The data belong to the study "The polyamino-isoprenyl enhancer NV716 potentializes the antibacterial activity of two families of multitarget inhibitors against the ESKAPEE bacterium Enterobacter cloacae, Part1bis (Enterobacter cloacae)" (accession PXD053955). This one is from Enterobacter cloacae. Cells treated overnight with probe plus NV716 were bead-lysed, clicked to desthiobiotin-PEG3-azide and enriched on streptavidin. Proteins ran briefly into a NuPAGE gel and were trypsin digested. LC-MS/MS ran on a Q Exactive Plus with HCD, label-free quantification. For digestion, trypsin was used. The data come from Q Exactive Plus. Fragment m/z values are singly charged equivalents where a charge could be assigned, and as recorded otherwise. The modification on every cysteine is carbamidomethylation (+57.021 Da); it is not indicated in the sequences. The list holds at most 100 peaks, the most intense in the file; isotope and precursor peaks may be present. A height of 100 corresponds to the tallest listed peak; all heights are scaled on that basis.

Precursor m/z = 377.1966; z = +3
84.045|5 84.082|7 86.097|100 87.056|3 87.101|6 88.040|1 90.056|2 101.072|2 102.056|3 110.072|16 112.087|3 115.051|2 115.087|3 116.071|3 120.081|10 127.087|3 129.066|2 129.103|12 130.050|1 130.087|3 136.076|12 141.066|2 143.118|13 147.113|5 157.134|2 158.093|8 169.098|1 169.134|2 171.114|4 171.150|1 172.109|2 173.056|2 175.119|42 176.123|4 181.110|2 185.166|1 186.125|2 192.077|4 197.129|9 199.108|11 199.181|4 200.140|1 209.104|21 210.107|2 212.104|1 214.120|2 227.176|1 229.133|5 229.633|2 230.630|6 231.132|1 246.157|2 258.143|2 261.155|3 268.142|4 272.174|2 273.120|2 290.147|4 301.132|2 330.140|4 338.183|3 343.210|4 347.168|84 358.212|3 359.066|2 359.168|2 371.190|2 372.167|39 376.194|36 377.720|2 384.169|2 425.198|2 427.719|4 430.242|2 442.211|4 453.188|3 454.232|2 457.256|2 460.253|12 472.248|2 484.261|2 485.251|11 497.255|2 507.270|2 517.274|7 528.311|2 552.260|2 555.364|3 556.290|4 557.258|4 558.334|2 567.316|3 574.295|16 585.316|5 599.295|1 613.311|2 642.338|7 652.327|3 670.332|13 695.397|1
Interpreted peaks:
  175.119 y1 +R
  290.147 y2 +D
  347.168 y3 +G
  460.253 y4 +L
  230.630 y4(2+)
  517.274 y5 +G
  574.295 y6 +G
  209.104 b2 +AH
  372.167 b3 +Y
  485.251 b4 +L
  556.290 b5 +A
  613.311 b6 +G
  670.332 b7 +G
  158.093 y1-NH3
  273.120 y2-NH3
  330.140 y3-NH3
  652.327 b7-H2O
  181.110 a2
  457.256 a4
  585.316 a6
  642.338 a7
  371.190 parent-H2O(3+)
  87.056 internal GG-CO
  101.072 internal AG-CO
  115.051 internal GG
  129.066 internal AG
  143.118 internal GL-CO
  171.114 internal GL
  173.056 internal GD
  301.132 internal HY
  86.097 imm(L/I)
  88.040 imm(D)
  110.072 imm(H)
  112.087 imm(R-NH3)
  136.076 imm(Y)
  87.101 imm(L/I) M+1
  176.123 y1 M+1
  210.107 b2 M+1
  231.132 y4(2+) M+1
Peptide call: AHYLAGGLGDR (high)
PTMs: none
Intensity explained: 68%
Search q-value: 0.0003
Taxon: Enterobacter cloacae
Measured neutral mass: 1128.568 Da
Stretches of unproven order: A1-H2